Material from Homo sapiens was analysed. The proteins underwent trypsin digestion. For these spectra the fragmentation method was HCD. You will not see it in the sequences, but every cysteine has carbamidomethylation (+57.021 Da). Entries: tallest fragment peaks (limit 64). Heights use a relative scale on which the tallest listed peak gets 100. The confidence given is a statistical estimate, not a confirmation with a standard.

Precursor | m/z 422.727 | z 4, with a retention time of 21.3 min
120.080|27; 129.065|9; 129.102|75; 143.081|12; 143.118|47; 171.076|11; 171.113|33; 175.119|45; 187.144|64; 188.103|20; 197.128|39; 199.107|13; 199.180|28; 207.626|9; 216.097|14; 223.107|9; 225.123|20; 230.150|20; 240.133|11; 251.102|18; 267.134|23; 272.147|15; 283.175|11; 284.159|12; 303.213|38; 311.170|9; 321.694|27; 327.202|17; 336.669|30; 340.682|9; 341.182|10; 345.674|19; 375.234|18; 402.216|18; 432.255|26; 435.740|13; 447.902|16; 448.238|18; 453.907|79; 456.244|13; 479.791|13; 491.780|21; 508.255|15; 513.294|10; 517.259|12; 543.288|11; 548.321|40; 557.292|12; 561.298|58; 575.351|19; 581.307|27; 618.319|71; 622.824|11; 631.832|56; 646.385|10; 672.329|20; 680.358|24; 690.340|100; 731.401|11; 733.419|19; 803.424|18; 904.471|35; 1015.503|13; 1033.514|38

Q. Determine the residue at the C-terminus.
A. That is arginine (R).

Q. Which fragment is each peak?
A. y5+ 690.340, y11+++ 453.907, y4+ 561.298, y10++ 631.832, y1+ 175.119, y2+ 303.213, y8+ 1033.514, y7+ 904.471, internal-PT-CO 171.113, y5-H2O++ 336.669, y9++ 581.307, y3+ 432.255, y11++ 680.358, a2+ 188.103, y5-H2O+ 672.329, internal-TK 230.150, y5++ 345.674, y6+ 803.424, y6++ 402.216, internal-PTK 327.202, y8-H2O++ 508.255, y4-H2O++ 272.147, b2+ 216.097, y8-H2O+ 1015.503, internal-PTKE 456.244, internal-PT 199.107, internal-PTKET 557.292, y8++ 517.259, y4-H2O+ 543.288, y10-H2O++ 622.824, y11++++ 340.682, y3-H2O++ 207.626, b3-H2O+ 311.170

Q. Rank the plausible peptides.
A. NTLPTKETIEQ(+0.98)EKR
Confidence: secure